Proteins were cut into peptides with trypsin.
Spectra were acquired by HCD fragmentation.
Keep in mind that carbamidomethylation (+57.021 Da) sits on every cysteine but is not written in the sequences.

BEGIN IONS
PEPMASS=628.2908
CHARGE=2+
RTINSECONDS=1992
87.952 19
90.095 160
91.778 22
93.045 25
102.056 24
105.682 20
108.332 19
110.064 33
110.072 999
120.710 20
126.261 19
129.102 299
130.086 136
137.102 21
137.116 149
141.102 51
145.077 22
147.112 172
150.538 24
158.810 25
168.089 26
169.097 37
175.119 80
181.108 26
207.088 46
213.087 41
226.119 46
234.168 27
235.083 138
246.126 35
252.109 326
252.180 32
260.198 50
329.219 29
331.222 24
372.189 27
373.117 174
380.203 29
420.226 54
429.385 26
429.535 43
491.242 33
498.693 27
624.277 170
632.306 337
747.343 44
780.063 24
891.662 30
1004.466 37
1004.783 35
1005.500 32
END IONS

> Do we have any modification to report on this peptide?
None.

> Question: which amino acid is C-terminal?
The residue is lysine (K).

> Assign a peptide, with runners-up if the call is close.
* HNKEDPDCIK | 99%

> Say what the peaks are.
| m/z | ion |
|---|---|
| 147.112 | y1 |
| 260.198 | y2 |
| 420.226 | y3 |
| 632.306 | y5 |
| 747.343 | y6 |
| 1004.466 | y8 |
| 252.109 | b2 |
| 380.203 | b3 |
| 624.277 | b5 |
| 498.693 | b8^2 |
| 129.102 | y1-H2O |
| 130.086 | y1-NH3 |
| 235.083 | b2-NH3 |
| 491.242 | b4-H2O |
| 213.087 | int(DP) |
| 372.189 | int(NKE) |
| 373.117 | int(PDC) |
| 102.056 | imm E |
| 110.072 | imm H |

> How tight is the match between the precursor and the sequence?
Error in ppm: +0.6 (calculated m/z 628.2904).

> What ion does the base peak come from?
Ion: imm H. m/z: 110.072. Corresponds to the immonium ion of histidine.

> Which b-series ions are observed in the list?
b2, b3, b5 and b8.